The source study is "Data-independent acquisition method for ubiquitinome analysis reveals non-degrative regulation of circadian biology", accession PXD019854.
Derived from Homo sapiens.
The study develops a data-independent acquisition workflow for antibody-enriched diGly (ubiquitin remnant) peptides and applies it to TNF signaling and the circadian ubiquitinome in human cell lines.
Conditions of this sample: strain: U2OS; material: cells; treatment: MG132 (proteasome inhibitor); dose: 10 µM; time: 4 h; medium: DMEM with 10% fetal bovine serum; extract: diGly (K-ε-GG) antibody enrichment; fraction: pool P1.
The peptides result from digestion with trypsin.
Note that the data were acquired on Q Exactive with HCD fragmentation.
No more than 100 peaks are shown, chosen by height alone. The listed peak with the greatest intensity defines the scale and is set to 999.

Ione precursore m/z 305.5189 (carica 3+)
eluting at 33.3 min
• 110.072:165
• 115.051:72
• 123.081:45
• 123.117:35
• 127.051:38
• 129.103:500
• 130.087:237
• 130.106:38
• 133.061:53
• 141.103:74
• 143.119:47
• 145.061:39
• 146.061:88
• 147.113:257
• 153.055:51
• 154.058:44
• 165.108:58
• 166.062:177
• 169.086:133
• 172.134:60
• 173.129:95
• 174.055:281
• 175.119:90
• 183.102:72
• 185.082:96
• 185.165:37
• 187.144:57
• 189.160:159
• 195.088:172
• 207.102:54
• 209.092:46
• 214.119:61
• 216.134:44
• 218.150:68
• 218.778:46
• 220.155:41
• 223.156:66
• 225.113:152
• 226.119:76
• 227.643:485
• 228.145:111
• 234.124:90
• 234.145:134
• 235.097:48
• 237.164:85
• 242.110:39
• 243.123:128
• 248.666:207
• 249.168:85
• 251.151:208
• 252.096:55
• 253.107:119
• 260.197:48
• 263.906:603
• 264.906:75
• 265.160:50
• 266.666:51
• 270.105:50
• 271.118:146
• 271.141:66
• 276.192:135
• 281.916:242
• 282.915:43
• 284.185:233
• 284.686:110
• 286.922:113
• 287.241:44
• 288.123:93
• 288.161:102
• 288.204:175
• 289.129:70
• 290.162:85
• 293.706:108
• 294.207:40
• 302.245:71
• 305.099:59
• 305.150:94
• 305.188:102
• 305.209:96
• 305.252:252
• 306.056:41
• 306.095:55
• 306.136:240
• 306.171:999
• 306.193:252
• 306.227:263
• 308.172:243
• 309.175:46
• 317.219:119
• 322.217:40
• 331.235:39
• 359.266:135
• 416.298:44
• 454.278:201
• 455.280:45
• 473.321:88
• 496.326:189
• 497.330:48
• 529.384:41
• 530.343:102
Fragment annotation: a_2 = 129.103, y_1-NH3 = 130.087, a_2 M+1 = 130.106, y_1 = 147.113, y_4^2 = 237.164, y_2 = 260.197, y_5^2 = 293.706, y_5^2 M+1 = 294.207, y_3 = 317.219, y_6^2 = 322.217, y_4 = 473.321
Candidate: GVDGIRGLK (prob. 99%)
Molecular formula: C39H71N13O12
Theoretical neutral mass: 913.5345 Da
Error: +0.4 ppm
Matched intensity: 13%
Cleavages seen: 6 of 8
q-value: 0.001
From protein: Collagen alpha-2(XI) chain (COL11A2, P13942)
Position in protein: 724-732
Species: Homo sapiens
Precursor neutral mass: 913.535 Da